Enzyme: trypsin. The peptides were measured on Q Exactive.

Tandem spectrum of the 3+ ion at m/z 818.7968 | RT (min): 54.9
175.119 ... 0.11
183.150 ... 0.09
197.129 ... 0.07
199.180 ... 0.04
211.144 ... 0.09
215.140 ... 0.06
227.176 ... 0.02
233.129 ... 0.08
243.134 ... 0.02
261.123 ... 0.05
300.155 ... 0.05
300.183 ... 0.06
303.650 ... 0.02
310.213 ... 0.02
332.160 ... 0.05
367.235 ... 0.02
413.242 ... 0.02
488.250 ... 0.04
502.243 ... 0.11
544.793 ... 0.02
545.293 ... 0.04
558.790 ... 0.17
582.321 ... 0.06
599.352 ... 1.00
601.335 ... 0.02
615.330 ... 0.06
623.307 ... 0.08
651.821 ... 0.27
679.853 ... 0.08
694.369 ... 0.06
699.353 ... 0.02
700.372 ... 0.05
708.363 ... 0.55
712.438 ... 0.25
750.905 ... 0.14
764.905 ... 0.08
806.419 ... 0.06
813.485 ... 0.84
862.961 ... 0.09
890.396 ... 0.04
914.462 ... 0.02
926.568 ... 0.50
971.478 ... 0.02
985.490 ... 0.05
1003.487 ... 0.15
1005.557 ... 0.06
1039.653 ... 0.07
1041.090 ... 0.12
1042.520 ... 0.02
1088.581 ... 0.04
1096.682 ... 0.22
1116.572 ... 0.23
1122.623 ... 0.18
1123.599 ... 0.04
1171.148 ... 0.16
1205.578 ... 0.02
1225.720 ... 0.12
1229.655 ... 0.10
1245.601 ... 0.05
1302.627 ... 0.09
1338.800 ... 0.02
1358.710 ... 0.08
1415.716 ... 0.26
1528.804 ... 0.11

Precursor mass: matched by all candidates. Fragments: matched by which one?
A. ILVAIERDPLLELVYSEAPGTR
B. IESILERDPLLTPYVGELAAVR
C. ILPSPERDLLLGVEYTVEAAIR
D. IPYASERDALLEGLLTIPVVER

IPYASERDALLEGLLTIPVVER, option D. Totals of matched b and y ions: 3 for A, 3 for B, 3 for C and 26 for D.

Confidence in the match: near certain
Marked peaks: 175.119 [y1], 183.150 [a2], 197.129 [internal-PV], 199.180 [internal-LL-CO], 211.144 [b2], 215.140 [internal-LT], 227.176 [internal-LL], 233.129 [internal-PY-CO], 243.134 [internal-LE], 261.123 [internal-PY], 300.155 [internal-DAL], 300.183 [y5++], 310.213 [internal-IPV], 332.160 [internal-PYA], 413.242 [internal-DALL], 502.243 [b9++], 558.790 [b10++], 582.321 [y5-NH3], 599.352 [y5], 615.330 [b11++], 679.853 [b12++], 699.353 [b13-H2O++], 708.363 [b13++], 712.438 [y6], 764.905 [b14++], 813.485 [y7], 862.961 [b16-H2O++], 926.568 [y8], 1003.487 [b9], 1039.653 [y9], 1041.090 [y19++], 1088.581 [a10], 1096.682 [y10], 1116.572 [b10], 1122.623 [y20++], 1171.148 [y21++], 1225.720 [y11], 1229.655 [b11], 1338.800 [y12], 1358.710 [b12], 1415.716 [b13], 1528.804 [b14]